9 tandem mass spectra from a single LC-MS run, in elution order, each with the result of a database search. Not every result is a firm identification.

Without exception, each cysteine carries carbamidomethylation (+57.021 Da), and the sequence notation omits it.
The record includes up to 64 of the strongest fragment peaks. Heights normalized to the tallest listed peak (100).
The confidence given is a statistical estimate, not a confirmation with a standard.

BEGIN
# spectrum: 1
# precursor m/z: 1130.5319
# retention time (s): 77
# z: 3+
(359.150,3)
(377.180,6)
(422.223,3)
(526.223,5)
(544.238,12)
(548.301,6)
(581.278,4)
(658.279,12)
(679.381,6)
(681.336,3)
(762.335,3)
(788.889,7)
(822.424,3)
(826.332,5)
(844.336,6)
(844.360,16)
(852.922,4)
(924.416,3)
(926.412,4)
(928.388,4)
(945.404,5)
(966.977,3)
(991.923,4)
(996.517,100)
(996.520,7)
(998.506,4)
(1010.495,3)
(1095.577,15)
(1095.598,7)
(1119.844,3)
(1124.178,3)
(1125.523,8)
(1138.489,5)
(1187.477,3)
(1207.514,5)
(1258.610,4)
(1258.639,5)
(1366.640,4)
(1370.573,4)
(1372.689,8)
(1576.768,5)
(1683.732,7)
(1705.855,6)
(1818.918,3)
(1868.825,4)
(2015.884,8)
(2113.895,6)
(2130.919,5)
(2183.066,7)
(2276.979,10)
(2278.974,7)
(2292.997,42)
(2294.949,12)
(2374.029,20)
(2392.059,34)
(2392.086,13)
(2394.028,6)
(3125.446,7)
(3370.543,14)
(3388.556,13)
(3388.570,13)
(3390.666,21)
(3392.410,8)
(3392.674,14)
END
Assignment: ETQNANWTN[Deamidated]FYSN[Deamidated]IQGFNYVPGYEYVLR
Confidence: possible
Not ruled out: ETQNANWTN[Deamidated]FYSNIQ[Deamidated]GFNYVPGYEYVLR [unlikely]
Localization is not certain.
Precursor neutral mass: 3388.574 Da
Matched peaks for the leading candidate:
y5	679.381
y8	996.517
y9	1095.577
y9^2	548.301
y10	1258.639
y11	1372.689
y13	1576.768
y13^2	788.889
y14^2	852.922
y16^2	966.977
y17^2	1010.495
y18	2183.066
y22^2	1366.640
b3	359.150
b5	544.238
b6	658.279
b7	844.360
b8	945.404
b10	1207.514
b11	1370.573
b19	2294.949
b20	2394.028
b5-18	526.223
b7-18	826.332
b8-17	928.388
b18-18	2113.895
b19-18	2276.979
internal NYV	377.180

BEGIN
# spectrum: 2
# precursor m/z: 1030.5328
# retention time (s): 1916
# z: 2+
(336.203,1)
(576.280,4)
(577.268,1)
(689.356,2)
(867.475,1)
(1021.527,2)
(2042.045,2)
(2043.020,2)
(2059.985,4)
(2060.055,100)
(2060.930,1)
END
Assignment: HVVYSVTVNN[Deamidated]KEIPNMSK
Confidence: unlikely
Not ruled out: HVVYSVTVNNKEIPNMSK with an M+1 precursor [unlikely]; HVVYSVTVN[Deamidated]NKEIPNMSK [unlikely]
Precursor neutral mass: 2059.051 Da
Matched peaks for the leading candidate:
y5	576.280
y6	689.356
b3	336.203
b8-18	867.475
p-18^2	1021.527
p	2060.055

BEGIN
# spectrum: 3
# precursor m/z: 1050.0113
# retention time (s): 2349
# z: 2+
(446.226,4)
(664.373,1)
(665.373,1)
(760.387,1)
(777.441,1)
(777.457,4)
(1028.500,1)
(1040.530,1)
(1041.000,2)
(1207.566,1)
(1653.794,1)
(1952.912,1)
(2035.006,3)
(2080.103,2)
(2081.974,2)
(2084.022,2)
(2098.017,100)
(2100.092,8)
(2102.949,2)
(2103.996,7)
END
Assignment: KATSIYLN[Deamidated]NWM[Oxidation]SNIPDSK
Confidence: likely
Not ruled out: KATSIYLNN[Deamidated]WM[Oxidation]SNIPDSK [unlikely]
Localization is not certain.
Precursor neutral mass: 2098.008 Da
Matched peaks for the leading candidate:
y4	446.226
y7	760.387
b6	664.373
b7	777.457
b14	1653.794
b17	1952.912
p-18^2	1041.000

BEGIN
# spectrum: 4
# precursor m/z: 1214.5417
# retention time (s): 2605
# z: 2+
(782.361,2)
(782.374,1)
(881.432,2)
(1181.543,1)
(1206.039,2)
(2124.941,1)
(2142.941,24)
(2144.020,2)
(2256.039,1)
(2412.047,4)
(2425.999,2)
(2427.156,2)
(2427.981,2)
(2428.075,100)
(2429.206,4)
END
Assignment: DGIPVNCTNFQ[Deamidated]NGEVEDYTVR
Confidence: unlikely
Not ruled out: DGIPVN[Deamidated]CTNFQNGEVEDYTVR [unlikely]; DGIPVNCTN[Deamidated]FQNGEVEDYTVR [unlikely]
Localization is not certain.
Precursor neutral mass: 2427.069 Da
Matched peaks for the leading candidate:
y6	782.374
y7	881.432
y10	1181.543
y18	2142.941
y19	2256.039
y18-18	2124.941
p-17^2	1206.039
p	2428.075

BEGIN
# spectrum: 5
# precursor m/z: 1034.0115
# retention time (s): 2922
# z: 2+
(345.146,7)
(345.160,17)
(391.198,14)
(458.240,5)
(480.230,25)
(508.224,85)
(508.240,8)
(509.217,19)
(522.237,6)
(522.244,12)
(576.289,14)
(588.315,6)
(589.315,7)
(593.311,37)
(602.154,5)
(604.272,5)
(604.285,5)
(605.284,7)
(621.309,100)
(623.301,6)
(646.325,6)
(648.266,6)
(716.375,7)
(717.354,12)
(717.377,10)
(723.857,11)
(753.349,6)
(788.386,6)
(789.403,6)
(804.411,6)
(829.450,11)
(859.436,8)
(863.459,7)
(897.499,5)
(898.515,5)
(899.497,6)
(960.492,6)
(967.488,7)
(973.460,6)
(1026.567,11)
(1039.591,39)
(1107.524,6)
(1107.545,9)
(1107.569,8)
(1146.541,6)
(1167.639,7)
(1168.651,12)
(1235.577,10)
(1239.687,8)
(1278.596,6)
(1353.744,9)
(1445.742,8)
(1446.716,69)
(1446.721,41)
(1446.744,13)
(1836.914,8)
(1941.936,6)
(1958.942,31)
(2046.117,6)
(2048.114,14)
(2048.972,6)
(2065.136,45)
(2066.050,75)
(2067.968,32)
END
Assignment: MVNYIPIEGM[Oxidation]VSQN[Deamidated]VLN[Deamidated]K
Confidence: possible
Not ruled out: MVNYIPIEGM[Oxidation]VSQ[Deamidated]NVLN[Deamidated]K [unlikely]; MVNYIPIEGM[Oxidation]VSQ[Deamidated]N[Deamidated]VLNK [unlikely]
Localization is not certain.
Precursor neutral mass: 2066.008 Da
Matched peaks for the leading candidate:
y5	589.315
y6	717.377
y7	804.411
y10	1107.545
y13	1446.716
y13^2	723.857
y16	1836.914
b3	345.160
b4	508.224
b5	621.309
b8	960.492
b5-17	604.285
b10-18	1146.541
a4	480.230
a5	593.311
internal NYI	391.198

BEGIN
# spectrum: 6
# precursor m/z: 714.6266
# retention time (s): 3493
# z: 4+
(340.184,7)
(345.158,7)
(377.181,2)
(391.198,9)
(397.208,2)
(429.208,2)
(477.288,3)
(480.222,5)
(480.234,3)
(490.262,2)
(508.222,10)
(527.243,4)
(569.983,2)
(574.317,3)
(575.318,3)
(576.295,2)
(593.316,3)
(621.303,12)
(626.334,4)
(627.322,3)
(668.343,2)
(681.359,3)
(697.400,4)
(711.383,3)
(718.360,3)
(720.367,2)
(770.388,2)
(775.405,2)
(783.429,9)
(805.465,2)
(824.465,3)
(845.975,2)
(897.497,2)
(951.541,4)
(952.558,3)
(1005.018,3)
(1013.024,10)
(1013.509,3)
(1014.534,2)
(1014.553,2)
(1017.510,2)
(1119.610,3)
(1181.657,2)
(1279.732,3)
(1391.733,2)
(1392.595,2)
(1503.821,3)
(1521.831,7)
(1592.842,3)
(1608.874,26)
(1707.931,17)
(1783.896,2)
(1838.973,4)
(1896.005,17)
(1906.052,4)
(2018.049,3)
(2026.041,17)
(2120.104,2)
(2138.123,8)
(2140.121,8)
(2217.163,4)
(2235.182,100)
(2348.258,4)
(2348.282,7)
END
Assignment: MVNYIPIEGMVSQNVLN[Deamidated]KIHNIQ[Deamidated]AK
Confidence: possible
Not ruled out: MVNYIPIEGMVSQNVLN[Deamidated]KIHN[Deamidated]IQAK [unlikely]; MVNYIPIEGMVSQN[Deamidated]VLNKIHNIQ[Deamidated]AK [unlikely]; MVNYIPIEGMVSQN[Deamidated]VLNKIHN[Deamidated]IQAK [unlikely]
Localization is not certain.
Precursor neutral mass: 2854.477 Da
Matched peaks for the leading candidate:
y5	574.317
y6	711.383
y7	824.465
y8	952.558
y11	1279.732
y12^2	697.400
y13	1521.831
y14	1608.874
y15	1707.931
y15^3	569.983
y16	1838.973
y17	1896.005
y18^2	1013.024
y19	2138.123
y20	2235.182
y21	2348.258
y21^3	783.429
b3	345.158
b4	508.222
b5	621.303
b6	718.360
b9	1017.510
y19-18	2120.104
y20-18	2217.163
internal PIE	340.184
internal VNY	377.181
internal NYI	391.198
internal PIEG	397.208
internal VSQN	429.208
internal VNYI	490.262

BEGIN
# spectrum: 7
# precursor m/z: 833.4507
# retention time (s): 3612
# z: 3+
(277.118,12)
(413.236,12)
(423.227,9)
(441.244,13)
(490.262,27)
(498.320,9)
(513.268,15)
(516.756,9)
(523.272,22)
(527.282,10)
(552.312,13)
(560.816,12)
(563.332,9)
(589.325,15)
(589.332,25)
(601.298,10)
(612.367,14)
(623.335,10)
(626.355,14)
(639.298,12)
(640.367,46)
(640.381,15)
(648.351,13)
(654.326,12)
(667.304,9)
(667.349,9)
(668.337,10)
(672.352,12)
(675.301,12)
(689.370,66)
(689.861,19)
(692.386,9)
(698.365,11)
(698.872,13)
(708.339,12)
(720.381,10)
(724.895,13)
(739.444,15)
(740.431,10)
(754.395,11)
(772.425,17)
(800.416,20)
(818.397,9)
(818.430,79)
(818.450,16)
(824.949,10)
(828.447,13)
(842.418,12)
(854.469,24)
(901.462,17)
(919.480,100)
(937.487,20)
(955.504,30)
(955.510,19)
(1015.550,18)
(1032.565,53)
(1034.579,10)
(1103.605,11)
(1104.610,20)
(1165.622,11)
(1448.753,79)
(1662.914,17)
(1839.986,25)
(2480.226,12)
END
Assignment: LIN[Deamidated]ANIVDTPLETAITQTVNGTAK
Confidence: probable
Not ruled out: LINAN[Deamidated]IVDTPLETAITQTVNGTAK [unlikely]
Localization is not certain.
Formula: C108H184N28O39 | Monoisotopic mass: 2497.3275 Da | Precursor error: +1.1 ppm | Precursor neutral mass: 2497.330 Da | Residues the ladder does not order: L1-A4, P10-L11, E12-T13, Q17-T18, N20-K24
Matched peaks for the leading candidate:
y5	490.262
y6	589.332
y8	818.430
y9	919.480
y10	1032.565
y11	1103.605
y11^2	552.312
y13^2	667.349
y15^2	772.425
b4	413.236
b5	527.282
b6	640.367
b7	739.444
b8	854.469
b9	955.510
y8-18	800.416
y9-18	901.462
y10-17	1015.550
b6-17	623.335
b9-18	937.487
b14-18	1448.753
b16-18	1662.914

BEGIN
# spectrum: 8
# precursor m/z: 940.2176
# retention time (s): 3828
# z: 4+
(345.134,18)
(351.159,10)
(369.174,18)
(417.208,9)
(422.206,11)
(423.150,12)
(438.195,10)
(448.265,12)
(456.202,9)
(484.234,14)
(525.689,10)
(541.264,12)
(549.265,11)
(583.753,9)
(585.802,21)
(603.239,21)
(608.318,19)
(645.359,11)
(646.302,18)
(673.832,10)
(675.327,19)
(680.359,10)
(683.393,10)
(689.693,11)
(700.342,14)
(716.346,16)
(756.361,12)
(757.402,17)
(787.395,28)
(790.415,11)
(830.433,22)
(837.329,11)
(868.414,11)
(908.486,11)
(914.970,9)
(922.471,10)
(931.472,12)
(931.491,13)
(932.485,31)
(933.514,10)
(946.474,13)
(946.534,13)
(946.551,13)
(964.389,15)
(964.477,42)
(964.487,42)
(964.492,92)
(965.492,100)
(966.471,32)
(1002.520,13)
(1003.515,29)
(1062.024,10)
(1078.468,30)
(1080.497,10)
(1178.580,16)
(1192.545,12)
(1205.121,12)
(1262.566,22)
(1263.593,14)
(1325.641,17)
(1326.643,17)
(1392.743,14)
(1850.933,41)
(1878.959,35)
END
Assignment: N[Deamidated]GTFEASEQILASPTSTATPVTNLFDVPSTAYNGVR with an M+1 precursor
Confidence: unlikely
Not ruled out: N[Deamidated]GTFEASEQILASPTSTATPVTN[Deamidated]LFDVPSTAYNGVR [unlikely]
Either deamidation, or the instrument picked a heavier isotope.
Precursor neutral mass: 3756.841 Da (M+1 peak)
Matched peaks for the leading candidate:
y5	608.318
y9	964.487
y11	1178.580
y12	1325.641
y20^2	1062.024
b8	837.329
b10	1078.468
b12	1262.566
y9-18	946.474
y19-18^2	1002.520
b6-18	603.239
y9 iso1	965.492
y12 iso1	1326.643

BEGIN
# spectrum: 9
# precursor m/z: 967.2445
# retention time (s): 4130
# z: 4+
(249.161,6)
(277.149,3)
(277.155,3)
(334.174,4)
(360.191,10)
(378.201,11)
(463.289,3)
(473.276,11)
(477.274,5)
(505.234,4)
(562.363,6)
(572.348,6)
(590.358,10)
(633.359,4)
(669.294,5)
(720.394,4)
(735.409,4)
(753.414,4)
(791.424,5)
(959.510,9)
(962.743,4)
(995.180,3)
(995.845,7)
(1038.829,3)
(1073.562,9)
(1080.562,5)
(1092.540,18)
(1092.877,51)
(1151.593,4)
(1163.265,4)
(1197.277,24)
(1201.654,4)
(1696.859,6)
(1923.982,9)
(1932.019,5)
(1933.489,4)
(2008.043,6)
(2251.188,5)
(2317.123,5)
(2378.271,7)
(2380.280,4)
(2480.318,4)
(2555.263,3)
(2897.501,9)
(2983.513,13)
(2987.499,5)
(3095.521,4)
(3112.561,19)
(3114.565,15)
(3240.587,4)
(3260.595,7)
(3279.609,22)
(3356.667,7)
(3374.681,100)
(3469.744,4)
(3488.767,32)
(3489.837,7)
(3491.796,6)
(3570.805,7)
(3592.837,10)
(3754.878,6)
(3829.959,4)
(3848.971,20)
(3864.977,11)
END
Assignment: LYTLVYESEESATKIEQALNFAYKNPAASISASQK with an M+1 precursor
Confidence: probable
Formula: C173H270N42O58 | Monoisotopic mass: 3863.9469 Da | Precursor neutral mass: 3864.949 Da (M+1 peak) | Residues the ladder does not order: L1-Y2, S8-A12, T13-K14, I15-L19, N20-Y23, P26-A27, I30-K35
Matched peaks:
y6	633.359
y7	720.394
y8	791.424
y10	959.510
y11	1073.562
y12	1201.654
y16	1696.859
y21	2251.188
y23	2480.318
y28	2983.513
y28^3	995.180
y29	3112.561
y30^3	1092.540
y31	3374.681
y32^3	1163.265
b2	277.155
b3	378.201
b5	590.358
b6	753.414
y29-17	3095.521
y31-18	3356.667
y32-18	3469.744
y33-18	3570.805
b3-18	360.191
b4-18	473.276
b5-18	572.348
b6-18	735.409
a2	249.161
a5	562.363
p-17^4	962.743
p	3864.977
internal YTLV	477.274
y30^3 iso1	1092.877

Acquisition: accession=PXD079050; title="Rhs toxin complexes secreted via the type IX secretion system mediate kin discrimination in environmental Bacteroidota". The origin of the sample is Chryseobacterium nematophagum. Conditions of this sample: material: culture supernatant (secreted proteins); genotype: wild type; time: overnight culture; extract: TCA precipitation. The digest was prepared with trypsin. Acquisition was done on timsTOF HT.